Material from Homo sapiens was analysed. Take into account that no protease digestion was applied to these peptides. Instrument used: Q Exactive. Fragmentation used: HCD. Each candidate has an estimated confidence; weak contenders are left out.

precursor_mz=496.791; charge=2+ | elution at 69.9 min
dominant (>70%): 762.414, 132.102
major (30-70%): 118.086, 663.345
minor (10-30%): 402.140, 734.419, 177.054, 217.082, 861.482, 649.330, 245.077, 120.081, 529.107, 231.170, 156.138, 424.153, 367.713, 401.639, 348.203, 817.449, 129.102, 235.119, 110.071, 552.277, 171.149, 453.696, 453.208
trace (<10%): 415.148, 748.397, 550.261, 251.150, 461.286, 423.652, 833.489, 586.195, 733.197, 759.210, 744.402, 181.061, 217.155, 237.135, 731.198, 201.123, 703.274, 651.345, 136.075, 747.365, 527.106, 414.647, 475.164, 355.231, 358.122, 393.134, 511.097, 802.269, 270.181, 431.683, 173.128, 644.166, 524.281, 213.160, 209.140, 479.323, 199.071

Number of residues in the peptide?
A total of 9 residues.

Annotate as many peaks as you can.
110.07 -> imm(H), 132.10 -> y1, 213.16 -> y2-18, 231.17 -> y2, 348.20 -> b3, 453.21 -> internal HISD, 461.29 -> b4, 550.26 -> internal PHISD, 649.33 -> internal PHISDV, 663.35 -> b6, 734.42 -> a7, 744.40 -> b7-18, 762.41 -> b7, 833.49 -> a8, 861.48 -> b8

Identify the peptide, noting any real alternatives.
LPHISDVVL (very strong)